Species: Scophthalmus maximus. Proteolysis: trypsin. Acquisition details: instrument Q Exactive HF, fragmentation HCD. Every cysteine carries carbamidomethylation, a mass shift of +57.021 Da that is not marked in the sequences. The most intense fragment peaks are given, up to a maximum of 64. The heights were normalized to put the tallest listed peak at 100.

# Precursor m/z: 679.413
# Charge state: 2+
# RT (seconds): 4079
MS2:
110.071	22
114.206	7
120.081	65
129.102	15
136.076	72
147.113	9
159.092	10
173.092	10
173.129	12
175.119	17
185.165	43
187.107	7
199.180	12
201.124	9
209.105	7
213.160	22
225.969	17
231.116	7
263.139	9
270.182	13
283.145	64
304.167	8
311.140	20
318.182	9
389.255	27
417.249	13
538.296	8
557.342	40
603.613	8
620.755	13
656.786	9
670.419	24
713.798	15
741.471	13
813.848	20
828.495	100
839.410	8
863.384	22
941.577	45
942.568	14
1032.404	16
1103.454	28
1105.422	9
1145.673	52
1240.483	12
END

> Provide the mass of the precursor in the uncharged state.
Using (m/z − 1.00728) × 2, the mass is 1356.811 Da.

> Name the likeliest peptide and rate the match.
1. LVGFISAIPATIR (99%)

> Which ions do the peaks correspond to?
120.081 [imm(F)], 173.092 [AT internal], 173.129 [IS-CO internal], 175.119 [y1], 185.165 [a2], 201.124 [IS internal], 213.160 [b2], 270.182 [b3], 304.167 [VGF internal], 318.182 [GFI internal], 389.255 [y3], 417.249 [b4], 557.342 [y5], 670.419 [y6], 741.471 [y7], 828.495 [y8], 941.577 [y9], 1145.673 [y11]

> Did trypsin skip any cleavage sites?
Missed sites: 0.

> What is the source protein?
All-trans-retinol 13,14-reductase (SMAX5B_011134, A0A2U9CRQ5), residues 214 to 226 (other genes whose proteins hold it: 1).

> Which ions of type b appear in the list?
b2, b3 and b4.

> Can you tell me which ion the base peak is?
m/z 828.495 is y8: the last 8 residues (SAIPATIR), charge 1+.